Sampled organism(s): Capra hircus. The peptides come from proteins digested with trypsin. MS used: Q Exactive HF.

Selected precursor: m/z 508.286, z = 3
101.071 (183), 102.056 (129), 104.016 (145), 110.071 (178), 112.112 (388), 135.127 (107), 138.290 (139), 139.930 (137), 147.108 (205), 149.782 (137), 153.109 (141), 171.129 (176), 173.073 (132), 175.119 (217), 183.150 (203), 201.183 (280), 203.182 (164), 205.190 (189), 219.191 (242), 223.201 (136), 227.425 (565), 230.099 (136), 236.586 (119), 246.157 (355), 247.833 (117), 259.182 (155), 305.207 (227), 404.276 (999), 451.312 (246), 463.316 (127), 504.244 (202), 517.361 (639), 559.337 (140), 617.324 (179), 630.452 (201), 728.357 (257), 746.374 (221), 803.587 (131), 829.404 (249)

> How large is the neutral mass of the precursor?
A neutral mass of 1521.836 Da follows from (m/z − 1.00728) × 3.

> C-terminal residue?
Arginine, symbol R.

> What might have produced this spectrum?
- [iTRAQ8plex]-VLLM[Oxidation]ELEEAR - confident, 99%

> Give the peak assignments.
- b1, 404.28
- b2, 517.36
- y2, 246.16
- y6-H2O, 728.36
- y7-CH4SO, 829.40
- y6, 746.37
- y1, 175.12
- y4, 504.24
- b3, 630.45
- y5, 617.32
- immonium E, 102.06

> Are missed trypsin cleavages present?
Missed sites: 0.